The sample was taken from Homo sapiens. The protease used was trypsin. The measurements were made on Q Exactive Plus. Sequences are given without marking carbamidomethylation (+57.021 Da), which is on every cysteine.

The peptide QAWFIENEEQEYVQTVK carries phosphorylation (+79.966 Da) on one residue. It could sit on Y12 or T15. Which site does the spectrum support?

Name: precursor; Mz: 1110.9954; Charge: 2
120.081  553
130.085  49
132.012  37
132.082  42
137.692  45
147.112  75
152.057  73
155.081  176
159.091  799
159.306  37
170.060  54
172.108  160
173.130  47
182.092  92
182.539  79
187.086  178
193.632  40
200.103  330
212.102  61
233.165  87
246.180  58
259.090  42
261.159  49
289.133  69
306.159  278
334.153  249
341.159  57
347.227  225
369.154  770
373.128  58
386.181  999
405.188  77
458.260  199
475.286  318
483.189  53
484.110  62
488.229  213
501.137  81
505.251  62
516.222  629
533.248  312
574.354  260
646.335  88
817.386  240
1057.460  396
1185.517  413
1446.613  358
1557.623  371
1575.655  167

Placement on Y12 fits y3+ at 347.227, y4+ at 475.286 and y5+ at 574.354; placement on T15 does not. QAWFIENEEQEY[Phospho]VQTVK, with Y12 as the site.

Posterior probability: 0.99
Peak identities:
- 147.112: y1+ +K
- 246.180: y2+ +V
- 347.227: y3+ +T
- 475.286: y4+ +Q
- 574.354: y5+ +V
- 817.386: y6+ +Y[Phospho]
- 1446.613: y11+
- 1575.655: y12+ +E
- 200.103: b2+ +QA
- 386.181: b3+ +W
- 533.248: b4+ +F
- 646.335: b5+ +I
- 130.085: y1-NH3+
- 458.260: y4-NH3+
- 1057.460: y8-NH3+
- 1185.517: y9-H2O+
- 182.092: b2-H2O+
- 369.154: b3-NH3+
- 516.222: b4-NH3+
- 172.108: a2+
- 505.251: a4+
- 233.165: int. FI-CO
- 259.090: int. EE
- 261.159: int. FI
- 306.159: int. WF-CO
- 334.153: int. WF
- 501.137: int. QEY[Phospho]
- 120.081: imm F
- 159.091: imm W